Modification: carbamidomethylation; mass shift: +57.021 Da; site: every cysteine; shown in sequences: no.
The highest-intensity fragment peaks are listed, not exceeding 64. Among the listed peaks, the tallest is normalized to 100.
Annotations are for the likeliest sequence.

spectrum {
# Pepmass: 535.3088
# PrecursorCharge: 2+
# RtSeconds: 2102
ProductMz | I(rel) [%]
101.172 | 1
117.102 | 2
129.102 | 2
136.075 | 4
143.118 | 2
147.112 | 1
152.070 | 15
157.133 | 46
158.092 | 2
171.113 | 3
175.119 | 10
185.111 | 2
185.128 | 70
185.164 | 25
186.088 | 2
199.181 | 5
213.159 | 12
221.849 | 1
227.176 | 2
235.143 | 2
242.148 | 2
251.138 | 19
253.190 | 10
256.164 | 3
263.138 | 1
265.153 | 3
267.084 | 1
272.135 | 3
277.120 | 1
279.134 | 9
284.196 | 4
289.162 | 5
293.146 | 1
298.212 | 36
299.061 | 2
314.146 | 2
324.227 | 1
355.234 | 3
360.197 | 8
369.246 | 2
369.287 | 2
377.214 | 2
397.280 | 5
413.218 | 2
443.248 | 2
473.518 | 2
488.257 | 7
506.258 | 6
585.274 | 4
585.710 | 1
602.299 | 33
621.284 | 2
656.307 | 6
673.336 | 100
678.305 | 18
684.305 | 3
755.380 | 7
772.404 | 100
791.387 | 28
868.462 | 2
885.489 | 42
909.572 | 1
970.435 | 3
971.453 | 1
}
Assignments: 175.119 y1+, 289.162 y2+, 360.197 y3+, 488.257 y4+, 602.299 y5+, 673.336 y6+, 772.404 y7+, 885.489 y8+, 443.248 y8++, 185.128 b2+, 298.212 b3+, 397.280 b4+, 158.092 y1-NH3+, 272.135 y2-NH3+, 585.274 y5-NH3+, 656.307 y6-NH3+, 755.380 y7-NH3+, 868.462 y8-NH3+, 157.133 a2+, 369.287 a4+, 143.118 internal-VA-CO, 171.113 internal-VA, 185.164 internal-IV-CO, 186.088 internal-AN, 199.181 internal-LI-CO, 213.159 internal-IV, 227.176 internal-LI, 284.196 internal-IVA, 314.146 internal-ANQ
Best candidate: ALIVANQANR (confidence 99%)
Modifications: none; Elemental formula: C45H80N16O14; Precursor mass error: -0.9 ppm; Explained intensity: 78%; Bond coverage: 8 of 9; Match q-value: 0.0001; Protein's organism: Marchantia polymorpha; Measured neutral mass: 1068.603 Da

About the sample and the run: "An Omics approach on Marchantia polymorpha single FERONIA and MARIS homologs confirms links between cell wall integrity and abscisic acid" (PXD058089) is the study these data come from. Source organism: Marchantia polymorpha. Sample conditions: run type: fraction series; material: thallus with rhizoids; pooled conditions: Tak-1, Tak-2, Mpfer-1, Mpmri-1; extract: strong cation exchange fractionation; fraction: SCX fraction 6. The enzyme used for digestion was trypsin. Acquired on Q Exactive Plus with HCD.